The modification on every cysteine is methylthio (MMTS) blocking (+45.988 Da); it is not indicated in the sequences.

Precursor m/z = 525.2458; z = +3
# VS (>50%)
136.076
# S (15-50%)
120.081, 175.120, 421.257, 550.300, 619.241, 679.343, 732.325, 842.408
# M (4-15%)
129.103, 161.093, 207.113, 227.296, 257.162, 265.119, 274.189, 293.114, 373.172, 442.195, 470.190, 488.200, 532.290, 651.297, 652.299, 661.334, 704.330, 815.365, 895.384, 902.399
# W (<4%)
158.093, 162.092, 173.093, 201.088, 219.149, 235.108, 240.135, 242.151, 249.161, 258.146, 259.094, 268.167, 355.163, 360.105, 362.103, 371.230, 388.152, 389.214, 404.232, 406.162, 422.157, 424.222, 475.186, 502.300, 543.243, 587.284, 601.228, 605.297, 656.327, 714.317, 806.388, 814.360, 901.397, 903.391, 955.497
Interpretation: KEDDMLYEEFVR - firm
Modified residues: none | Molecular formula: C69H104N16O24S | Precursor mass error: +1.6 ppm | Matched intensity: 80% | Cleavages seen: 10 of 11 | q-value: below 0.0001 | Order taken from the database: K1-E2
Peak labels: immonium F (120.081); immonium Y (136.076); y1-NH3 (158.093); y1 (175.120); b2-H2O (240.135); y2-NH3 (257.162); b2 (258.146); internal-EE (259.094); internal-YE-CO (265.119); y2 (274.189); internal-YE (293.114); b3-H2O (355.163); internal-EDD (360.105); internal-DDM (362.103); b3 (373.172); internal-EEF-H2O (388.152); y3-NH3 (404.232); internal-EEF (406.162); y3 (421.257); internal-YEE (422.157); b4-H2O (470.190); internal-DDML (475.186); b4 (488.200); y4-H2O (532.290); y4 (550.300); b5-H2O (601.228); b5 (619.241); y5-H2O (661.334); y5 (679.343); a6 (704.330); b6-H2O (714.317); b6 (732.325); y6 (842.408); b7 (895.384); y7 (955.497)

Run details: Sample origin: Arabidopsis thaliana. Recorded for this sample: strain: Col-0; material: seedlings, 7-day-old; extract: streptavidin pull-down of biotinylated proteins, on-bead trypsin digest. The proteins were cleaved with trypsin. Tandem mass spectra were obtained on Orbitrap Exploris 480 by means of HCD fragmentation.